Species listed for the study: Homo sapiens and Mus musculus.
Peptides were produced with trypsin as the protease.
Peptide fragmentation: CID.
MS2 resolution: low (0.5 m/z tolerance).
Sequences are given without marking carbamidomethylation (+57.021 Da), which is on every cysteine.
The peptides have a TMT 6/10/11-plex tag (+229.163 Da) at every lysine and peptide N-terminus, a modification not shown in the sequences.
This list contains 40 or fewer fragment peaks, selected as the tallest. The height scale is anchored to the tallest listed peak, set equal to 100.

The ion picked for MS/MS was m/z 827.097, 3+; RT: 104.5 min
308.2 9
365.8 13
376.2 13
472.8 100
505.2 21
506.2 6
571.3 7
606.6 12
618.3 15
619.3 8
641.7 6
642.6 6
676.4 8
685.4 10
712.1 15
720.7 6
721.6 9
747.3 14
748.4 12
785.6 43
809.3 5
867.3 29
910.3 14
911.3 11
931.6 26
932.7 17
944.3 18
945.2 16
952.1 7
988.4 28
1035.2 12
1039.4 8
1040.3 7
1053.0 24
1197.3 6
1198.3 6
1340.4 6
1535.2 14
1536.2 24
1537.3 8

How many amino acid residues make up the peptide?
Residue count: 18.

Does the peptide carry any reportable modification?
No reportable modification.

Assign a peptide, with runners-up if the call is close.
RNDDVDPVAASAEYELEK [0.99]

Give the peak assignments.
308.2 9 b3++
365.8 13 b4++
376.2 13 y1
472.8 100 b6++
505.2 21 y2
506.2 6 y2 13C
571.3 7 b8++
606.6 12 b9++
618.3 15 y3
619.3 8 unknown
641.7 6 b10++
642.6 6 unknown
676.4 8 b11-H2O++
685.4 10 b11++
712.1 15 unknown
720.7 6 b12++
721.6 9 unknown
747.3 14 y4
748.4 12 unknown
785.6 43 b13++
809.3 5 unknown
867.3 29 b14++
910.3 14 y5
911.3 11 unknown
931.6 26 b15++
932.7 17 unknown
944.3 18 b6
945.2 16 unknown
952.1 7 unknown
988.4 28 b16++
1035.2 12 unknown
1039.4 8 y6
1040.3 7 unknown
1053.0 24 b17++
1197.3 6 y8
1198.3 6 unknown
1340.4 6 unknown
1535.2 14 unknown
1536.2 24 unknown
1537.3 8 unknown